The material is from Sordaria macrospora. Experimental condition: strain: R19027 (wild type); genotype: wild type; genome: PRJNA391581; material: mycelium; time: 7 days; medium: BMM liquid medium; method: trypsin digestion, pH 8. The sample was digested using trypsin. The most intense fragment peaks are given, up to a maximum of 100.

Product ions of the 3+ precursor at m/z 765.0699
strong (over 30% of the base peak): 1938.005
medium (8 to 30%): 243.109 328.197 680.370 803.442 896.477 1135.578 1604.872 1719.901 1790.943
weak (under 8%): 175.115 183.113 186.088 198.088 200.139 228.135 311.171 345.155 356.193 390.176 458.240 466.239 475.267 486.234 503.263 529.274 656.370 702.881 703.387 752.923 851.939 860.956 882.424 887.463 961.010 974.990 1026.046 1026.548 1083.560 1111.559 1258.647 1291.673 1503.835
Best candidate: GANIFADTVLRPGVSDLTGSFR
P(correct): 99%
Competing matches: none close
Error: +0.7 ppm; Explained intensity: 79%; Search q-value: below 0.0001; Source protein: Dolichol-phosphate mannosyltransferase subunit 1 (SMACR_08577, A0A8S8ZQR8); Location: 151-172; Protein's organism: Sordaria macrospora
Peak identities: 186.088 (internal AN) | 200.139 (internal NI-CO) | 228.135 (internal NI) | 243.109 (b3) | 328.197 (a4) | 356.193 (b4) | 466.239 (y4) | 475.267 (a5) | 486.234 (b5-NH3) | 503.263 (b5) | 680.370 (y6) | 702.881 (y13^2) | 851.939 (y16-NH3^2) | 882.424 (y8) | 887.463 (y17-NH3^2) | 1026.046 (y19^2) | 1135.578 (y11) | 1291.673 (y12) | 1503.835 (y14) | 1604.872 (y15) | 1719.901 (y16) | 1790.943 (y17) | 1938.005 (y18)